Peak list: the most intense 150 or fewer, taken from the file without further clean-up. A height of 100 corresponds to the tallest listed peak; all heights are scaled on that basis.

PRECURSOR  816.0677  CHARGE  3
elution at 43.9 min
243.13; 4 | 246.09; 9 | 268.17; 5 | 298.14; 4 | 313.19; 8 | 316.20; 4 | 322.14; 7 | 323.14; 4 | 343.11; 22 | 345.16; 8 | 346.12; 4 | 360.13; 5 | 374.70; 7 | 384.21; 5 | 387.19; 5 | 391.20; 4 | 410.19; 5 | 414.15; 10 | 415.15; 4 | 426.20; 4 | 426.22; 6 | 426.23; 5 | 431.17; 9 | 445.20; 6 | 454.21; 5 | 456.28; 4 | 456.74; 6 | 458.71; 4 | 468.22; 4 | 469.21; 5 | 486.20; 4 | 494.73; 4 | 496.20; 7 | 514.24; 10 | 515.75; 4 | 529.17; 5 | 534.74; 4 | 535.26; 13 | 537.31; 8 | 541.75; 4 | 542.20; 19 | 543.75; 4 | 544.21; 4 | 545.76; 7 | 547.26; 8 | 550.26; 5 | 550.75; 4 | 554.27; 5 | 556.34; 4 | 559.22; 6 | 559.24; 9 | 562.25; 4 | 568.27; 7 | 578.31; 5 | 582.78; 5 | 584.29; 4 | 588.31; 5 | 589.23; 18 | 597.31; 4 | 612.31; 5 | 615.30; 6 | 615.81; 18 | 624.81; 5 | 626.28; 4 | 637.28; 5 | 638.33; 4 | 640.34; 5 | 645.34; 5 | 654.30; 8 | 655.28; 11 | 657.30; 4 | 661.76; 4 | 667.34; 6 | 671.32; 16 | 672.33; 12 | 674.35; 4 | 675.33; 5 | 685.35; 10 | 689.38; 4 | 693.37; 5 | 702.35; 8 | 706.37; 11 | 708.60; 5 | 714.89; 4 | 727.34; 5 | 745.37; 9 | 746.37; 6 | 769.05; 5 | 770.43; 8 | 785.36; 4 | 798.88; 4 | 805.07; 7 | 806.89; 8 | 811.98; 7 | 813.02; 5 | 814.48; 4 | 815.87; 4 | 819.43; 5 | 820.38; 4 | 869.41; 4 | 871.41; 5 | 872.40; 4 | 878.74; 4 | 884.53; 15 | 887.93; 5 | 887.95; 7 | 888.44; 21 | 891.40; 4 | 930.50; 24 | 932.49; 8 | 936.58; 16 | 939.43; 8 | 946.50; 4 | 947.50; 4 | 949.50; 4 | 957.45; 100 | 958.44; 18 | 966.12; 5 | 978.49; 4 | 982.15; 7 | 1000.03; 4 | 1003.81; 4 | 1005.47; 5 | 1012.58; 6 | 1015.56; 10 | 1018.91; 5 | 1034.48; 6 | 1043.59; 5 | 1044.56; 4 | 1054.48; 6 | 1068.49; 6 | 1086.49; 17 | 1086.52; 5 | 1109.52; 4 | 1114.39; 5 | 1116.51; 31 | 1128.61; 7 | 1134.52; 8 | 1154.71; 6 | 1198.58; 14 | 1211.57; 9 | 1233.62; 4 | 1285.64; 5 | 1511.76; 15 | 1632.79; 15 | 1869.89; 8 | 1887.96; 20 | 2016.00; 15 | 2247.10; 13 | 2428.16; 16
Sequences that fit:
* QAC[+57.0215]AQLFDVTLLEPDTAFHNR: 99%
Modified residues: carbamidomethylation on C3 | Bonds covered: 10 of 20 | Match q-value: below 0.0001 | Protein match: FeaR-family transcriptional regulator (CCNA_00750, A0A0H3C670) | Position in protein: 27-47 | Species: Caulobacter vibrioides | Observed mass: 2445.181 Da | Order taken from the database: Q1-A2, F7-T10, P14-D15, T16-F18, H19-R21
Peak labels: 426.22 [y3]; 745.37 [y6]; 957.45 [y8]; 1086.49 [y9]; 543.75 [y9++]; 887.95 [y15++]; 1887.96 [y16]; 2016.00 [y17]; 2247.10 [y19]; 360.13 [b3]; 431.17 [b4]; 559.22 [b5]; 1134.52 [b10]; 939.43 [y8-H2O]; 1068.49 [y9-H2O]; 534.74 [y9-H2O++]; 343.11 [b3-NH3]; 414.15 [b4-NH3]; 542.20 [b5-NH3]; 654.30 [b6-H2O]; 655.28 [b6-NH3]; 1116.51 [b10-H2O]; 313.19 [int AQL]; 746.37 [y6 13C]

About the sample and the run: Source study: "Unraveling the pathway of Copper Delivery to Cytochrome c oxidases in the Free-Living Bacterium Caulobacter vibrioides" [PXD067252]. Biological source: Caulobacter vibrioides NA1000. Sample details: strain: NA1000; material: whole cells. Digested with trypsin. MS instrument: timsTOF Pro.